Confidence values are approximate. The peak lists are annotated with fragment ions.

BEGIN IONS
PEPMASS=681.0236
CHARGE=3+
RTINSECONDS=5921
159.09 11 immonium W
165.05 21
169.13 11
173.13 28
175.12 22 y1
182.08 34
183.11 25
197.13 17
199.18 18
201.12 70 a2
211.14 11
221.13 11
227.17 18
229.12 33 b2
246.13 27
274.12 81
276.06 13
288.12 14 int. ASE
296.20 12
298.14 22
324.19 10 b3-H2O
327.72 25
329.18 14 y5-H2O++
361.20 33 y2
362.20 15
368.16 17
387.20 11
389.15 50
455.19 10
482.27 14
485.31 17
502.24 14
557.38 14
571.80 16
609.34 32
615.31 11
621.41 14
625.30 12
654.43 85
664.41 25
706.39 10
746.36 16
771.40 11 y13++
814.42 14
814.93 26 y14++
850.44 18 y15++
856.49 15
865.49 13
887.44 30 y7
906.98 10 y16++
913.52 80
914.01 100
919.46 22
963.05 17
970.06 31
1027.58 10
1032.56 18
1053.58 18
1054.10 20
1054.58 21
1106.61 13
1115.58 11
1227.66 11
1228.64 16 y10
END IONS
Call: EVLASEAILN[Deamidated]IPDKADWR [very weak, 30%]

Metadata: Taxonomy: Cricetulus griseus. The study asks how lowering culture temperature changes the proteome of a monoclonal antibody-producing CHO-K1 cell line. Shake-flask cultures were grown at 37 °C, and after 48 h some flasks were shifted to 31 °C while the others stayed at 37 °C. Cells were sampled for label-free LC-MS/MS proteomics. Cells were lysed in RIPA buffer with sonication, then digested with trypsin by semi-automated SP3. Peptides were separated by nano C18 reversed-phase LC with a 150 min gradient and analysed by Orbitrap DDA (top 20 HCD) in positive mode. Experimental condition: strain: CHO-K1 (monoclonal antibody producing); material: cells; medium: SFM-II; treatment: temperature shift to 31 °C. Enzyme used for proteolysis: trypsin. MS/MS on Orbitrap Eclipse, fragmentation by HCD.